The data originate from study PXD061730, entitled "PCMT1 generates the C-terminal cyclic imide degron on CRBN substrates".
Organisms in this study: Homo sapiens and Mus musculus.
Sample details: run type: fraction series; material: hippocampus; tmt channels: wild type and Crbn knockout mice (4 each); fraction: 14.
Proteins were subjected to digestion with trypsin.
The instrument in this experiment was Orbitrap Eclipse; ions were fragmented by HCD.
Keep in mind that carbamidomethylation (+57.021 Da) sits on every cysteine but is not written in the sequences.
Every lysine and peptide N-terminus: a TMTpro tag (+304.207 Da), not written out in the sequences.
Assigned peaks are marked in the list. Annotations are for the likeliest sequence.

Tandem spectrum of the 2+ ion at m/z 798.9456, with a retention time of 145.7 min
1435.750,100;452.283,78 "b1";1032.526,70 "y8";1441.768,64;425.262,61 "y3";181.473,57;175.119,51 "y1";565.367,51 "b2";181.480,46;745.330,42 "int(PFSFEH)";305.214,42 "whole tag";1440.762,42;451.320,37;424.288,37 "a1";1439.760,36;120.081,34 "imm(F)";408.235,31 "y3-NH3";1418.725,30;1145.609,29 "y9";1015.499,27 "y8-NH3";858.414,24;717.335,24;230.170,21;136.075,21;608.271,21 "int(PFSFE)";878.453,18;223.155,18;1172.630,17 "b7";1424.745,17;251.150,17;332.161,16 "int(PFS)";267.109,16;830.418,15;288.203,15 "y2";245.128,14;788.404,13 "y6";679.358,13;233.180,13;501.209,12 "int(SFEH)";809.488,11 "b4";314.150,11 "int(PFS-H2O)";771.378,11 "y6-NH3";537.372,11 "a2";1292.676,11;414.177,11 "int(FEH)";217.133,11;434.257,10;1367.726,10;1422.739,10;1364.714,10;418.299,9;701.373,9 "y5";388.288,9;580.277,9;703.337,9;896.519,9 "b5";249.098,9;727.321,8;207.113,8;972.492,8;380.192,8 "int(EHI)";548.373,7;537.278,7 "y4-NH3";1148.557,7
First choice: FLPFSFEHIR
Match confidence: 99%
Molecular formula: C72[13C]7H114N16[15N]2O17 | Precursor mass error: -1.2 ppm | Matched intensity: 48% | Stretches of unproven order: P3-F4, F6-E7